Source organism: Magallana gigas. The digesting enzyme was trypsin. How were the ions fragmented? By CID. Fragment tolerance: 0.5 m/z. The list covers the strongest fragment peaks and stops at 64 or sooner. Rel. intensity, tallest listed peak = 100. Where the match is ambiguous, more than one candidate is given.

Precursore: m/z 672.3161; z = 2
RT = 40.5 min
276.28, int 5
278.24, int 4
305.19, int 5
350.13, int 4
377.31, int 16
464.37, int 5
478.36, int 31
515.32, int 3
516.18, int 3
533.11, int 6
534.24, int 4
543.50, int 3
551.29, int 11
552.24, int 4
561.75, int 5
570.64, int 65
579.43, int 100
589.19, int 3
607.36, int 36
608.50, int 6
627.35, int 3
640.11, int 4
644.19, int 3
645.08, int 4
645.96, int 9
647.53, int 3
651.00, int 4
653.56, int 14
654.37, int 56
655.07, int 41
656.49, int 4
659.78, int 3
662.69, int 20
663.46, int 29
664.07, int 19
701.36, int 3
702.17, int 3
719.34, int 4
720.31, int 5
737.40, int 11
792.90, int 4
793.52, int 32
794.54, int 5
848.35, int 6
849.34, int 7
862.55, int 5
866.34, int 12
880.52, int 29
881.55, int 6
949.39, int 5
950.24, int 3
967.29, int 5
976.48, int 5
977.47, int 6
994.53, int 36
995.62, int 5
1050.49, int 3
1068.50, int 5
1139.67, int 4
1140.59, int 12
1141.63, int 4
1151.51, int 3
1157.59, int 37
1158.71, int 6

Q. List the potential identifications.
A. SVYNSWETTTR (secure)

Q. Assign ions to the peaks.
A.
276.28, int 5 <y(2)>
278.24, int 4 <n/a>
305.19, int 5 <n/a>
350.13, int 4 <n/a>
377.31, int 16 <y(3)>
464.37, int 5 <b(4)>
478.36, int 31 <y(4)>
515.32, int 3 <n/a>
516.18, int 3 <n/a>
533.11, int 6 <n/a>
534.24, int 4 <n/a>
543.50, int 3 <n/a>
551.29, int 11 <b(5)>
552.24, int 4 <b(5) isotope>
561.75, int 5 <n/a>
570.64, int 65 <n/a>
579.43, int 100 <y(9)^2+>
589.19, int 3 <n/a>
607.36, int 36 <y(5)>
608.50, int 6 <y(5) isotope>
627.35, int 3 <n/a>
640.11, int 4 <n/a>
644.19, int 3 <n/a>
645.08, int 4 <n/a>
645.96, int 9 <n/a>
647.53, int 3 <n/a>
651.00, int 4 <n/a>
653.56, int 14 <n/a>
654.37, int 56 <n/a>
655.07, int 41 <n/a>
656.49, int 4 <n/a>
659.78, int 3 <n/a>
662.69, int 20 <n/a>
663.46, int 29 <p-H2O^2+>
664.07, int 19 <n/a>
701.36, int 3 <n/a>
702.17, int 3 <n/a>
719.34, int 4 <b(6)-H2O>
720.31, int 5 <b(6)-NH3>
737.40, int 11 <b(6)>
792.90, int 4 <n/a>
793.52, int 32 <y(6)>
794.54, int 5 <y(6) isotope>
848.35, int 6 <b(7)-H2O>
849.34, int 7 <b(7)-NH3>
862.55, int 5 <y(7)-H2O>
866.34, int 12 <b(7)>
880.52, int 29 <y(7)>
881.55, int 6 <y(7) isotope>
949.39, int 5 <b(8)-H2O>
950.24, int 3 <b(8)-H2O isotope>
967.29, int 5 <n/a>
976.48, int 5 <y(8)-H2O>
977.47, int 6 <y(8)-NH3>
994.53, int 36 <y(8)>
995.62, int 5 <y(8) isotope>
1050.49, int 3 <b(9)-H2O>
1068.50, int 5 <b(9)>
1139.67, int 4 <y(9)-H2O>
1140.59, int 12 <y(9)-NH3>
1141.63, int 4 <n/a>
1151.51, int 3 <b(10)-H2O>
1157.59, int 37 <y(9)>
1158.71, int 6 <y(9) isotope>

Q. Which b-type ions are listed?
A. b4, b5, b6, b7 and b9.

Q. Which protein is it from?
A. Uncharacterized protein (A0A8W8KTX3), residues 124 to 134; the same sequence is also encoded elsewhere (other genes: 1).

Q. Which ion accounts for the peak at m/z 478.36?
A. The ion y(4) accounts for m/z 478.36: the last 4 residues (TTTR), charge 1+.

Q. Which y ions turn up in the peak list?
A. y2, y3, y4, y5, y6, y7, y8 and y9.